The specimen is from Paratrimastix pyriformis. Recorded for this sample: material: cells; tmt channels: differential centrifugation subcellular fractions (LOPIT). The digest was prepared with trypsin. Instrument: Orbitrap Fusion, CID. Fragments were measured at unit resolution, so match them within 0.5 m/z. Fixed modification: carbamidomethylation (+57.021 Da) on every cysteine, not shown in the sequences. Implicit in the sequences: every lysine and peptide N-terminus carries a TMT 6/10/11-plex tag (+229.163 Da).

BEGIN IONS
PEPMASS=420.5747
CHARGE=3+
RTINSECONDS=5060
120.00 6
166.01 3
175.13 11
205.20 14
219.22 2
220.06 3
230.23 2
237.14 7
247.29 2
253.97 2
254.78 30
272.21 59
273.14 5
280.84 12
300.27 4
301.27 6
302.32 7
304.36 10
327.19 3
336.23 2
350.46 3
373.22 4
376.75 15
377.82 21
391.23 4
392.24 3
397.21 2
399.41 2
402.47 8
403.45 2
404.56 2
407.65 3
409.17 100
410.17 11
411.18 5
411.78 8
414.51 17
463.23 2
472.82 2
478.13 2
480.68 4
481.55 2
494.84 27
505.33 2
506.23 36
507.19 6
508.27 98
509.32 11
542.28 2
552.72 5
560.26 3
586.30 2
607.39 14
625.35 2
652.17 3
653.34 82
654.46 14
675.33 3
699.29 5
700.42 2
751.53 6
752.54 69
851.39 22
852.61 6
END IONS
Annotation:
175.13: y1 +R
272.21: y2 +P
409.17: y3 +H
205.20: y3++
508.27: y4 +V
254.78: y4++
607.39: y5 +V
304.36: y5++
377.82: y6++ +F
506.23: b2 +FE
653.34: b3 +F
752.54: b4 +V
376.75: b4++
851.39: b5 +V
494.84: b6++ +H
391.23: y3-H2O
625.35: a3
414.51: p-H2O+++
120.00: imm. F
410.17: y3 M+1
507.19: b2 M+1
509.32: y4 M+1
654.46: b3 M+1
Shortlist:
1. FEFVVHPR (confidence 99%)
PTMs: only the fixed ones; Theoretical neutral mass: 1258.7025 Da; Precursor error: -0.2 ppm; Explained intensity: 82%; Bond coverage: 6 of 7; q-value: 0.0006; Precursor neutral mass: 1258.702 Da